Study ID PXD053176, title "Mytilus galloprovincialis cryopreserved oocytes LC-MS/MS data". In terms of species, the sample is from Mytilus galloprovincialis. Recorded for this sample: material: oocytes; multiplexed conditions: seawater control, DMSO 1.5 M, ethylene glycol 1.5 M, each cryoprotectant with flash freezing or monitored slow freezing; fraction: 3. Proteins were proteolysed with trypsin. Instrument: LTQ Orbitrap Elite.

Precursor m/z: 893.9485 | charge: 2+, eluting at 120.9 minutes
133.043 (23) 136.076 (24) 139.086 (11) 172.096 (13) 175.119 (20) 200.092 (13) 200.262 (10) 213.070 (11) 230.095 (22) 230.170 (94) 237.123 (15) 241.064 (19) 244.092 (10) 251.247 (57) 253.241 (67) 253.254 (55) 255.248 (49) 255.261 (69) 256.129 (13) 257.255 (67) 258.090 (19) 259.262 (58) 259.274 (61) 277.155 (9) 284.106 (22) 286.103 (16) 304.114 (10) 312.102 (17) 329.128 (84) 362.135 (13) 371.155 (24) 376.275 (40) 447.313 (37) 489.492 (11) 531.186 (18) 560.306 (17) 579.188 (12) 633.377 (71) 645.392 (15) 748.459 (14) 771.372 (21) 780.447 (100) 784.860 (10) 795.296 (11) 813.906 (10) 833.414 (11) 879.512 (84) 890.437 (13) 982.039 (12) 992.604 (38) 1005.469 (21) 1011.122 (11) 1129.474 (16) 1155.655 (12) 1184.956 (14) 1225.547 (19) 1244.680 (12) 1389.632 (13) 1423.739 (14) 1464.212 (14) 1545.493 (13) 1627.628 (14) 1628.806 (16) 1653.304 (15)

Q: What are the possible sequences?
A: C(cam)PASDTYIVFGEAK(tmt) (prob. 0.99)

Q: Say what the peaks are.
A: 133.043 [a_1+]; 136.076 [immonium Y]; 230.095 [a_2+]; 230.170 [cleaved tag]; 256.129 [internal PAS]; 258.090 [b_2+]; 286.103 [internal SDT-H2O]; 304.114 [internal SDT]; 329.128 [b_3+]; 371.155 [internal PASD]; 376.275 [y_1+]; 447.313 [y_2+]; 531.186 [b_5+]; 633.377 [y_4+]; 780.447 [y_5+]; 795.296 [b_7+]; 879.512 [y_6+]; 992.604 [y_7+]; 1155.655 [y_8+]

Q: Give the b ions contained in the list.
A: b2, b3, b5 and b7.